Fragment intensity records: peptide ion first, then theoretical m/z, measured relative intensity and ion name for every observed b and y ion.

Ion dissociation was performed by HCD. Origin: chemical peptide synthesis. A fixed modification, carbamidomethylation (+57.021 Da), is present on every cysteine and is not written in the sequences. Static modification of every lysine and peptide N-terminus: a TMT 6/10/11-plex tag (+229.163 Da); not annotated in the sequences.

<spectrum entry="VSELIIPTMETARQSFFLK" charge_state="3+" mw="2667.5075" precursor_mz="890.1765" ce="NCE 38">
<Mz>771.481 892.982 658.397 884.565 545.313 329.239 376.276 1170.645 416.271 636.428 663.890 949.524 489.360 1006.066 1062.608 783.497 835.971 870.529 998.587 1784.957 793.932 1127.129</Mz>
<abundance>100 82 76 76 59 53 47 29 24 24 24 24 18 18 18 12 12 12 12 12 6 6</abundance>
<ion>"b5" "y13++" "b4" "b6" "b3" "b1" "y1" "y18++" "b2" "y3" "y9++" "y14++" "y2" "y15++" "y16++" "y4" "b13++" "y5" "y6" "y13" "y11++" "y17++"</ion>
</spectrum>

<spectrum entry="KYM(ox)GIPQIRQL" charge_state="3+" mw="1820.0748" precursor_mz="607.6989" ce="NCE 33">
<Mz>534.320 754.457 646.875 377.732</Mz>
<abundance>100 80 40 20</abundance>
<ion>"b5++" "y6" "b7++" "y6++"</ion>
</spectrum>

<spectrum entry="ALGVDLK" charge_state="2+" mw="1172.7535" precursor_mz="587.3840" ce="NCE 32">
<Mz>489.360 685.408 301.207 414.291 760.477 873.561 604.387 376.276 570.381 471.313 798.492 703.455</Mz>
<abundance>100 83 46 41 37 29 24 19 19 12 11 7</abundance>
<ion>"y2" "b5" "b1" "b2" "y5" "y6" "y3" "y1" "b4" "b3" "b6" "y4"</ion>
</spectrum>

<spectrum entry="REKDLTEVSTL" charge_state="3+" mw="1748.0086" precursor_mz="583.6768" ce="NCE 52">
<Mz>494.303 132.102 233.150 386.271 515.314 665.890 550.845 601.369 436.790 193.639 987.599 715.424 258.161</Mz>
<abundance>100 51 29 17 15 15 12 12 11 6 4 3 2</abundance>
<ion>"b4++" "y1" "y2" "b1" "b2" "b7++" "b5++" "b6++" "b3++" "b1++" "b4" "b8++" "b2++"</ion>
</spectrum>

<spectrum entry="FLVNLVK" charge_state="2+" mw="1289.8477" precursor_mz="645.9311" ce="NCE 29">
<Mz>702.471 589.391 377.239 490.323 801.540 376.276 914.624 915.586 816.518 475.344 703.434 588.428</Mz>
<abundance>100 80 73 71 69 67 67 48 43 42 35 26</abundance>
<ion>"y4" "b3" "b1" "b2" "y5" "y1" "y6" "b6" "b5" "y2" "b4" "y3"</ion>
</spectrum>

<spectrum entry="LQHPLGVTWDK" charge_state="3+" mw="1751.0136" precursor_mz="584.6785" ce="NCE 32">
<Mz>608.372 778.430 438.269 677.382 934.520 491.303 376.276 304.690 471.313 409.758 487.803 353.216 572.832 877.498 538.327 343.254 1047.604 875.530 974.598 1144.656 818.509 389.718 688.880 631.366 1075.646</Mz>
<abundance>100 59 57 45 42 41 38 37 36 24 18 13 12 10 8 7 6 5 4 4 3 2 2 1 1</abundance>
<ion>"b3" "y4" "b6++" "y3" "y6" "y2" "y1" "b3++" "b2" "b5++" "b7++" "b4++" "y8++" "y5" "b8++" "b1" "y7" "b6" "b7" "y8" "b5" "y4++" "b10++" "b9++" "b8"</ion>
</spectrum>

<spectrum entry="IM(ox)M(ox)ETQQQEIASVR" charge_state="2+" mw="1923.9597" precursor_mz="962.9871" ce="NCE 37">
<Mz>343.254 175.119 545.341 1159.607 1058.559 432.257 1288.649 361.219 674.383 930.500 490.290 802.442 274.187 766.368 637.325 1380.634</Mz>
<abundance>100 68 46 32 29 26 20 17 17 16 13 13 11 4 1 1</abundance>
<ion>"b1" "y1" "y5" "y10" "y9" "y4" "y11" "y3" "y6" "y8" "b2" "y7" "y2" "b4" "b3" "b9"</ion>
</spectrum>

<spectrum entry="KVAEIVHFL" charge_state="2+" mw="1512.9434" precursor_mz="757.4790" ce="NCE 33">
<Mz>618.397 549.868 1098.729 500.334 416.229 691.932 999.660 443.792 886.576 279.170 515.298 587.428 686.497 628.382 1235.788</Mz>
<abundance>100 88 45 38 30 27 23 16 16 6 4 4 2 1 1</abundance>
<ion>"b7++" "b6++" "b6" "b5++" "y3" "b8++" "b5" "b4++" "b4" "y2" "y4" "b1" "b2" "y5" "b7"</ion>
</spectrum>

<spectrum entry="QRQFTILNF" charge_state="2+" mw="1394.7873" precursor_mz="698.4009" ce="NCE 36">
<Mz>445.756 502.298 615.861 558.840 1003.589 890.505 1116.673 280.129 166.086 395.232 514.330 1230.716 607.345 789.457 1038.573 358.229 642.388 393.213 519.790</Mz>
<abundance>100 97 85 83 48 41 24 21 14 13 11 10 8 7 7 6 4 3 2</abundance>
<ion>"b5++" "b6++" "b8++" "b7++" "b6" "b5" "b7" "y2" "y1" "b4++" "b2" "b8" "y5" "b4" "y8" "b1" "b3" "y3" "y8++"</ion>
</spectrum>

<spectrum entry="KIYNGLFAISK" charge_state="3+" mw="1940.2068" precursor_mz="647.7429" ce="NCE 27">
<Mz>647.429 683.418 574.366 463.308 576.392 739.960 794.497 376.276 432.291 489.313 517.824 783.476</Mz>
<abundance>100 14 13 8 6 6 4 2 2 2 2 1</abundance>
<ion>"y4" "b8++" "b6++" "y2" "y3" "b9++" "y5" "y1" "b3++" "b4++" "b5++" "b10++"</ion>
</spectrum>